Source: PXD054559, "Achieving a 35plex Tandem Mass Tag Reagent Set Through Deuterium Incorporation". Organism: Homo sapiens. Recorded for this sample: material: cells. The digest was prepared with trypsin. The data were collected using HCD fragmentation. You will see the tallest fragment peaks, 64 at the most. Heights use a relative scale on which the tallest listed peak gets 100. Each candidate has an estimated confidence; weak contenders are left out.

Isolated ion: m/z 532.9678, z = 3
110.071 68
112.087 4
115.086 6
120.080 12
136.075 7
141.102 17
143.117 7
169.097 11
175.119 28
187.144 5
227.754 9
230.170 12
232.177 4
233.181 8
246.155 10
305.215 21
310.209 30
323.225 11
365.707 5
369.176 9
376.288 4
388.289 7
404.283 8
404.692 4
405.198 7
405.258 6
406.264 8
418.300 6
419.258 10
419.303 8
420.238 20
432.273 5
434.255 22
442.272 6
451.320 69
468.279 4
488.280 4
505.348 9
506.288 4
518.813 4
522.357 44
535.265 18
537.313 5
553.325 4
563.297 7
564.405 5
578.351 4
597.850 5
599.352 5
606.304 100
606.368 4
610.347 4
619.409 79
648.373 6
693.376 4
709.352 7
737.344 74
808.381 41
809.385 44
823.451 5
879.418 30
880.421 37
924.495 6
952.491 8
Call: (tmtpro)-DDAMAAVPAK(tmtpro)
Match confidence: very high, 99%
Mods: a TMTpro tag on the N-terminus and a TMTpro tag on K10
Monoisotopic mass: 1595.8838 Da
Error: -1.4 ppm
Explained intensity: 54%
Bonds covered: 9 of 9
Organism: Homo sapiens
Measured neutral mass: 1595.882 Da
Fragment annotation:
- internal PA-CO, 141.10
- internal PA, 169.10
- whole tag, 305.22
- y3(2+), 310.21
- b1, 420.24
- y1, 451.32
- y2, 522.36
- b2, 535.27
- b3, 606.30
- y3, 619.41
- a4, 709.35
- b4, 737.34
- b5, 808.38
- b6, 879.42